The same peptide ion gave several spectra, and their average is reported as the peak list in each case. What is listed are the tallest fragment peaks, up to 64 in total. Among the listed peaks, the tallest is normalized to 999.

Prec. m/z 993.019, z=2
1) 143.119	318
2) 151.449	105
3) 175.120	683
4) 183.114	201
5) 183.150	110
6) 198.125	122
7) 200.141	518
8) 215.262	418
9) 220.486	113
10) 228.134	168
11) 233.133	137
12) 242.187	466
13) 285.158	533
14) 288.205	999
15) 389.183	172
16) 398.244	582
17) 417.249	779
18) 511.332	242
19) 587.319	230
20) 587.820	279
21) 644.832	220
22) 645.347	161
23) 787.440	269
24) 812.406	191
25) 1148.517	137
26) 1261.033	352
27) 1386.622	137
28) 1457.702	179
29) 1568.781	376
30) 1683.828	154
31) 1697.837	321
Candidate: [+57.0215]-LNLLADDSLADRVDEIR (prob. 99%)
Mods: carbamidomethylation on the N-terminus
Chemical formula: C83H141N25O31
Protein: Chromosome partition protein MukB (mukB, P22523)
Residues whose order the peaks leave open: L1-N2, A5-D6, S8-D11, R12-D14
Fragment annotation:
  175.120 y1
  288.205 y2
  417.249 y3
  787.440 y6
  587.319 y10²⁺
  644.832 y11²⁺
  285.158 b2
  398.244 b3
  511.332 b4
  812.406 b7
  1568.781 b14
  1697.837 b15
  1457.702 y13-NH3
  143.119 a1
  200.141 int. NL-CO
  228.134 int. NL
  587.820 y10²⁺ 13C

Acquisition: Species: Escherichia coli. Fragmentation = HCD.